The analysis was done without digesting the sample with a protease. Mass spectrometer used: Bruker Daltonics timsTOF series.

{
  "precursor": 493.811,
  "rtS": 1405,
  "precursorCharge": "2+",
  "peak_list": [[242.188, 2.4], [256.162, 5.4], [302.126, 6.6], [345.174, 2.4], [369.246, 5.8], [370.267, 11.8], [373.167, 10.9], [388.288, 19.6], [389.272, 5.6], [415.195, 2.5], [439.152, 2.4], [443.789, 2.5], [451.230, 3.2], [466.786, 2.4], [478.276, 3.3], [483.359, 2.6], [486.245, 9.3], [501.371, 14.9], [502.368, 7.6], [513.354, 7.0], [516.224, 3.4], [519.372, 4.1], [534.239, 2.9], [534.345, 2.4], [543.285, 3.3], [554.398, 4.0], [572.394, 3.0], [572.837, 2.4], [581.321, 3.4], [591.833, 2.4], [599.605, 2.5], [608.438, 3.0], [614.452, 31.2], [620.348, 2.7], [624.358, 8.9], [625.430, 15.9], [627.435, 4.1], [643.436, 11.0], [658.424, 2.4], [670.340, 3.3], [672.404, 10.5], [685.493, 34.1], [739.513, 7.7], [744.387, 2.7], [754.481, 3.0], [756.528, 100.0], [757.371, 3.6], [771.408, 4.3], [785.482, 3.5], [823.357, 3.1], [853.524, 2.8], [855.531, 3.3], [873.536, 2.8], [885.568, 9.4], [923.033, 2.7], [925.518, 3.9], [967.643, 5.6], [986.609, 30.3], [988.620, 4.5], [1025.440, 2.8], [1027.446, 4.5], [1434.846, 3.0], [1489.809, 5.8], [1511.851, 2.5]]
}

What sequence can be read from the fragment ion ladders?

Precursor m/z = 493.811, charge = 2+, neutral mass = 985.607 Da.

y ions, from the C-terminus, starting at water plus a proton (19.018):
y(n) 388.288: +369.270 = an open gap
y(n) 501.371: +113.083 = L/I
y(n) 614.452: +113.081 = L/I
y(n) 685.493: +71.041 = A
y(n) 756.528: +71.035 = A
y(n) 885.568: +129.040 = E
Last y ion to MH+: 101.05 = T

b ladder, read from the N-terminal end, beginning with a proton (1.007):
b(n) 302.126: +301.119 = a gap consistent with D + W
b(n) 373.167: +71.041 = A
b(n) 486.245: +113.078 = L/I
b(n) 855.531: +369.286 = an open gap
Last b -> MH+ - H2O (whole peptide): 113.07 = L/I

The complement of y 388.288 lies 256.20 from b 855.531: tentatively K + K

From these steps alone: TEAALL{256.20}L. L is written for L/I.

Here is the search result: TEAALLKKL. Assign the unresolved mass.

- KK: calculated 256.190, observed 256.20
Whole peptide: calculated 985.617 Da, measured 985.607.

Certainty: 99%
Peak assignments: 388.288 (y3+), 501.371 (y4+), 614.452 (y5+), 685.493 (y6+), 756.528 (y7+), 885.568 (y8+), 302.126 (b3+), 373.167 (b4+), 486.245 (b5+), 855.531 (b8+), 242.188 (y2-H2O+), 483.359 (y4-H2O+), 739.513 (y7-NH3+), 581.321 (b6-H2O+), 345.174 (a4+), 986.609 (prec+), 256.162 (int AAL), 369.246 (int AALL), 502.368 (y4+ isotope)